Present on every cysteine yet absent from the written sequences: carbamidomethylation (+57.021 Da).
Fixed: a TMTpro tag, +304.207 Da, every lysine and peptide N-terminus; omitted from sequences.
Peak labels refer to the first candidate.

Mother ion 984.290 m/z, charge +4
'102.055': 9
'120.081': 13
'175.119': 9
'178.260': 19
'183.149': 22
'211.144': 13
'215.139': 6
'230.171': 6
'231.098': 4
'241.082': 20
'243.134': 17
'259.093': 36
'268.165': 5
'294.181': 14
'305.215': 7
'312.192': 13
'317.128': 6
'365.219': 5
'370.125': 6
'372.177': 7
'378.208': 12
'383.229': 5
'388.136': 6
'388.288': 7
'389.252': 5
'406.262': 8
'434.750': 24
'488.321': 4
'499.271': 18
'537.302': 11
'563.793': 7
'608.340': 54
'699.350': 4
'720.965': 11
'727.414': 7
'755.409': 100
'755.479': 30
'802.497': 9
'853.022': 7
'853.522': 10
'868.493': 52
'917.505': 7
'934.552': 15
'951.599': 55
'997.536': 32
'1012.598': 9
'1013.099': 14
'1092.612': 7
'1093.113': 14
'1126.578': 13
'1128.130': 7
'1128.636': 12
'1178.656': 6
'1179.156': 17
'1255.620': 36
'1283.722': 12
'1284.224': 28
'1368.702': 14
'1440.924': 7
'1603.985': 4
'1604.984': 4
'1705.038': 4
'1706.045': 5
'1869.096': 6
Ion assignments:
* 102.06 = E immonium
* 120.08 = F immonium
* 175.12 = y1
* 183.15 = internal-LP-28
* 211.14 = internal-LP
* 215.14 = internal-IT
* 231.10 = internal-EE-28
* 241.08 = internal-EE-18
* 243.13 = internal-LE
* 259.09 = internal-EE
* 268.17 = internal-PGL
* 294.18 = internal-PVP
* 305.22 = whole tag
* 312.19 = internal-PIT
* 317.13 = internal-CGV
* 370.13 = internal-EEE-18
* 372.18 = internal-LEE
* 383.23 = internal-PITA
* 388.14 = internal-EEE
* 389.25 = y3
* 406.26 = b1
* 488.32 = y4
* 537.30 = b2
* 608.34 = b3
* 720.97 = y11^2
* 727.41 = a4
* 755.41 = b4
* 755.48 = y7
* 802.50 = y12^2
* 853.02 = y13^2
* 853.52 = y13^2+i
* 868.49 = b5
* 934.55 = y14^2
* 951.60 = y9
* 997.54 = b6
* 1012.60 = y16^2
* 1013.10 = y16^2+i
* 1092.61 = y17^2
* 1093.11 = y17^2+i
* 1126.58 = b7
* 1128.13 = y18^2
* 1128.64 = y18^2+i
* 1178.66 = y19^2
* 1179.16 = y19^2+i
* 1255.62 = b8
* 1283.72 = y21^2
* 1284.22 = y21^2+i
* 1368.70 = b9
* 1440.92 = y11
* 1603.99 = y12
* 1604.98 = y12+i
* 1705.04 = y13
* 1706.05 = y13+i
Candidate: TMAFLEEELPITACGVYTYGKPVPGLVTLR, probability 99%
Modifications: only the fixed ones | Explained intensity: 88% | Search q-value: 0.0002 | Source protein: Pregnancy zone protein (Pzp, Q61838) | Location: 236-265 | Precursor neutral mass: 3933.131 Da | Residues whose order the peaks leave open: P10-I11, G15-V16, G20-K21, P22-V23, P24-L26, T28-L29

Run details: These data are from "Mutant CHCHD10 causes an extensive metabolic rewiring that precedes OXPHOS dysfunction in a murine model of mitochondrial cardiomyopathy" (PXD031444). Sample: Mus musculus. Proteins were subjected to digestion with trypsin. The fragmentation method was HCD, and the measurements were made on Orbitrap Fusion Lumos.